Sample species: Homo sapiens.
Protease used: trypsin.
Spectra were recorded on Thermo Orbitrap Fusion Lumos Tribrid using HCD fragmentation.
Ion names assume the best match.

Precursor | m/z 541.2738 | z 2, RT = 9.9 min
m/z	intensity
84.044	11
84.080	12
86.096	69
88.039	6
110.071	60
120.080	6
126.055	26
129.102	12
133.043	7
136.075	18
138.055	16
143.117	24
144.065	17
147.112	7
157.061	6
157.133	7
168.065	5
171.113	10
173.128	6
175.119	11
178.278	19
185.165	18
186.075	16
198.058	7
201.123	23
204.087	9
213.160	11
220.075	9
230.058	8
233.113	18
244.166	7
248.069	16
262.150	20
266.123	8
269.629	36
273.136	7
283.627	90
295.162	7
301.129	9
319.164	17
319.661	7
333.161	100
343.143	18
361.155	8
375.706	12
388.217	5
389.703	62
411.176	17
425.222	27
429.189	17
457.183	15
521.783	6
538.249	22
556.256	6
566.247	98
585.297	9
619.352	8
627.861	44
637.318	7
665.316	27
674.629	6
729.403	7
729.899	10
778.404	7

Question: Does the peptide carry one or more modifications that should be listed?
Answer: Nope.

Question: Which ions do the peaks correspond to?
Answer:
233.113 y2
301.129 b2
429.189 b3
566.247 b4
283.627 b4^2
665.316 b5
333.161 b5^2
778.404 b6
389.703 b6^2
425.222 b7^2
411.176 b3-H2O
273.136 a2
538.249 a4
637.318 a5
143.117 internal-AV-CO
171.113 internal-AV
185.165 internal-VL-CO
213.160 internal-VL
266.123 internal-QH
84.044 imm Q-NH3
86.096 imm L/I
88.039 imm D
110.071 imm H
136.075 imm Y

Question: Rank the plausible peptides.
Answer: HYQHVLAVD 0.95

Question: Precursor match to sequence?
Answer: We calculate m/z 541.2749, so the error is -2.0 ppm.

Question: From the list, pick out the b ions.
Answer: b2, b3, b4, b5, b6 and b7.